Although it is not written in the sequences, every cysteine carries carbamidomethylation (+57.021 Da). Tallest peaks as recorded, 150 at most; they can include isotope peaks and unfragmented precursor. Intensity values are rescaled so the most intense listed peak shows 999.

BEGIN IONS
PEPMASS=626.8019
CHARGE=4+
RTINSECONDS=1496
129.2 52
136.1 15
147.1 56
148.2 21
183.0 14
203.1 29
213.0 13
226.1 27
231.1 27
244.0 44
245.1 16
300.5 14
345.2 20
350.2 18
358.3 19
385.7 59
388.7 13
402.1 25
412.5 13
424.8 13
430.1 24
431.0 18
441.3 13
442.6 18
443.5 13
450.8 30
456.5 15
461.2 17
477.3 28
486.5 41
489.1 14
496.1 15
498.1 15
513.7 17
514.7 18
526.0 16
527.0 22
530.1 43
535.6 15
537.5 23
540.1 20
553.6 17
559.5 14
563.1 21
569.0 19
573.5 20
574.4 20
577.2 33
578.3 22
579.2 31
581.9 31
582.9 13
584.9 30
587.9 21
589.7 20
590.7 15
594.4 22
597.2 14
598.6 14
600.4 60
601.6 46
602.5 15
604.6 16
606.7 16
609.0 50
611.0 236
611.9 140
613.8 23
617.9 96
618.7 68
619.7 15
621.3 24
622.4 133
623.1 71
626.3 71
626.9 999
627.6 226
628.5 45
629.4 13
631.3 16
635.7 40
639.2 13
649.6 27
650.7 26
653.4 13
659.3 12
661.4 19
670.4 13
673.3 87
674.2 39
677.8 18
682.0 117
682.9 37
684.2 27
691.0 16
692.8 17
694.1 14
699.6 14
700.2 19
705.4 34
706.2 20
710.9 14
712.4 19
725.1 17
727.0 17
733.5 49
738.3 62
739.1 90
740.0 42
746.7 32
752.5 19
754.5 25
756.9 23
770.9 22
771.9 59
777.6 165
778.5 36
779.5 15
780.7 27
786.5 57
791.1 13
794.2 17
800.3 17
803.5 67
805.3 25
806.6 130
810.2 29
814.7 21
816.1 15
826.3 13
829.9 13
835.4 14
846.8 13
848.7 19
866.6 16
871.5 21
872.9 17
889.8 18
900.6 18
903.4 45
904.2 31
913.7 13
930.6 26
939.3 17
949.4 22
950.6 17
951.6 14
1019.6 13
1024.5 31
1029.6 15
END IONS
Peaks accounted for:
* 147.1 = y1
* 244.0 = y2
* 358.3 = y3
* 486.5 = y4
* 600.4 = y5
* 900.6 = y8
* 1029.6 = y9
* 673.3 = b6
* 786.5 = b7
* 949.4 = b8
* 682.0 = b11++
* 738.3 = b12++
* 903.4 = b15++
* 622.4 = prec-H2O++++
* 136.1 = Imm-Y
* 674.2 = b6 13C
Best match: TREGNDLYHEM[+15.9949]IESNVNKNPK (confidence 0.99)
PTMs: oxidation on M11 | Molecular formula: C104H166N32O38S | Calculated mass: 2503.1762 Da | Mass error: +0.9 ppm | Cleavages seen: 12 of 20 | Order not shown by the fragments: T1-D6, H9-M11, S14-N15

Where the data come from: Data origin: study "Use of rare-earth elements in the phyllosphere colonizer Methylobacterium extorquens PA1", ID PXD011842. The sample was prepared from Methylorubrum extorquens PA1. Cleavage enzyme: trypsin. Fragmentation: HCD; instrument: Orbitrap Fusion. Low-resolution MS/MS; allow 0.5 m/z on fragment masses.